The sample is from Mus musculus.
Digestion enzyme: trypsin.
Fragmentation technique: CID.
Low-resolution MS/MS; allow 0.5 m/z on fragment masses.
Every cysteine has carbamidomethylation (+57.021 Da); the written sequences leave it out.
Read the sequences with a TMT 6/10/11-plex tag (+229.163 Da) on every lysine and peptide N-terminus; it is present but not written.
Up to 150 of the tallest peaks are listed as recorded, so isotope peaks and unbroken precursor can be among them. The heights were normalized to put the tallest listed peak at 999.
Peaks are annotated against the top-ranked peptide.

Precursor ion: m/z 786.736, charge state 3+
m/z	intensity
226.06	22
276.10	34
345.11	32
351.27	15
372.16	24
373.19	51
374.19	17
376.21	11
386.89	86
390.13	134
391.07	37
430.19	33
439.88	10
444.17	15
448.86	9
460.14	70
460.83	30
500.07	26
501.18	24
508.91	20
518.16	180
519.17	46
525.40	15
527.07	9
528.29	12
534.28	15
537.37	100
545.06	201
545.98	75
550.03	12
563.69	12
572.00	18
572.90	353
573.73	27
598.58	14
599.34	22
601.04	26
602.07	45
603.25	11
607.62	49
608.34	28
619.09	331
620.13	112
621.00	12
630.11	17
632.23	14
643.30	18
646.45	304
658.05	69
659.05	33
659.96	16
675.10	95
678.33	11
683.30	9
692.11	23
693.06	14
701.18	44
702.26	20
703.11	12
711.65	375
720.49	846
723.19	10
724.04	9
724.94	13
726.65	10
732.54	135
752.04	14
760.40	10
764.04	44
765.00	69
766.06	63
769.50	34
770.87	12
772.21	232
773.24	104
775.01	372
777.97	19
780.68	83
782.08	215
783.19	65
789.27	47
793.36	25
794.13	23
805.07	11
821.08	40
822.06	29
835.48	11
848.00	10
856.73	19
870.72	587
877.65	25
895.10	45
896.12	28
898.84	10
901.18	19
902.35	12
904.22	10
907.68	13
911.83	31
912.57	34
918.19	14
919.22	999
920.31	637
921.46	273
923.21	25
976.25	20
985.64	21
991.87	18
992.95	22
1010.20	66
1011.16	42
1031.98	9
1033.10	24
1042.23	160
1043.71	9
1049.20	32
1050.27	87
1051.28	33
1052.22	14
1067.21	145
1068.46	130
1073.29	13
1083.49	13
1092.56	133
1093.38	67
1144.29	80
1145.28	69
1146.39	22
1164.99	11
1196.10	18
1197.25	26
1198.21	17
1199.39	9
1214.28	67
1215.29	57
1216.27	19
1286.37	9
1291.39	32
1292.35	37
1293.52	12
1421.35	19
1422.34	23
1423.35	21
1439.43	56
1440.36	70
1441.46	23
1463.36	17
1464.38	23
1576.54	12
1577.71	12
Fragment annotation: 276.10 y2, 390.13 y3, 518.16 y4, 619.09 y5, 782.08 y6, 1010.20 y8, 1067.21 y9, 1214.28 y10, 607.62 y10²⁺, 1439.43 y13, 720.49 y13²⁺, 701.18 b4, 772.21 b5, 386.89 b5²⁺, 919.22 b6, 537.37 b8²⁺, 1144.29 b9, 572.90 b9²⁺, 1291.39 b10, 646.45 b10²⁺, 675.10 b11²⁺, 732.54 b12²⁺, 870.72 b14²⁺, 1042.23 b17²⁺, 1092.56 b18²⁺, 500.07 y4-H2O, 601.04 y5-H2O, 602.07 y5-NH3, 1050.27 y9-NH3, 780.68 prec-H2O³⁺, 391.07 y3+i, 519.17 y4+i, 603.25 y5-NH3+i, 620.13 y5+i, 702.26 b4+i, 773.24 b5+i, 783.19 y6+i, 920.31 b6+i, 1011.16 y8+i, 1051.28 y9-NH3+i, 1145.28 b9+i, 1215.29 y10+i
Proposed peptide: TLQEAFPGAFGDLYTQNTR, secure, 99%
Chemical formula: C103[13C]4H161N26[15N]O33
Theoretical neutral mass: 2357.1855 Da
Bonds covered: 14 of 18
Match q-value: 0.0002
Protein: Glypican-1 (Gpc1, Q9QZF2)
Taxon: Mus musculus
Residues whose order the peaks leave open: T1-E4, P7-G8